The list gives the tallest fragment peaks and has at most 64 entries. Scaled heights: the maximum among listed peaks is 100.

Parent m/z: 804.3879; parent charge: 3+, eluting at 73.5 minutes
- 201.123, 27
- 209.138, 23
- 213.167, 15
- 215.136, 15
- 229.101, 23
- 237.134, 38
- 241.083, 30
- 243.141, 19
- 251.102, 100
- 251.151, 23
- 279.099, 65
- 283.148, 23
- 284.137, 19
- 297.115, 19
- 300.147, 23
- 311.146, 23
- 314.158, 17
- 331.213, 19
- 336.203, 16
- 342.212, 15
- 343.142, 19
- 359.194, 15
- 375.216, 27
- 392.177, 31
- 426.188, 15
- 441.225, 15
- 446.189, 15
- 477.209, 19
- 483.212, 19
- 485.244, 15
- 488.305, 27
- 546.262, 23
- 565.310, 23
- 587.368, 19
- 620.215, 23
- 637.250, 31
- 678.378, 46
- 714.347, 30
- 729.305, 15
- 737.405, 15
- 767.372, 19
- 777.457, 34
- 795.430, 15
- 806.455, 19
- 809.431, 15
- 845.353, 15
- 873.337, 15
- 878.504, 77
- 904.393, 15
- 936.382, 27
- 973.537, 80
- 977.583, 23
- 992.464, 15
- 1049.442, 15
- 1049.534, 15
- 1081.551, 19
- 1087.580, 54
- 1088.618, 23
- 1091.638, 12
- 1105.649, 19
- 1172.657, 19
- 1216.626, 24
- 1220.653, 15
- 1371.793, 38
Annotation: b3 (297.115), y3 (331.213), y5 (565.310), b5 (620.215), y20+++ (767.372), y7 (777.457), y8 (878.504), y9 (977.583), y10-NH3 (1088.618), y10 (1105.649)
Leading candidate: (-17.03)-QGQYC(+57.02)PM(+15.99)AIEEQVTVIYAGVR
Posterior probability: 0.90
Other candidates: none found
Elemental formula: C105H163N27O34S2 | Precursor error: +5.0 ppm | Matched intensity: 17% | Backbone bonds with an ion: 9 of 20 | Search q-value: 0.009 | Observed mass: 2410.142 Da | Residues the ladder does not order: G2-Q3, Y4-C5, P6-E11, V15-I16, Y17-A18, G19-R21

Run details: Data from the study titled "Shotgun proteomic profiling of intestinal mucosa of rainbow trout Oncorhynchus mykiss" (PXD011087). Sample source (organism): Oncorhynchus mykiss. Sample conditions: material: posterior intestinal mucosa; treatment: Yersinia ruckeri biotype 1 (CSF007-82) bath exposure; time: 3 days post exposure; extract: FASP tryptic digest. Proteins were subjected to digestion with trypsin. What were the spectra measured on? TripleTOF 5600.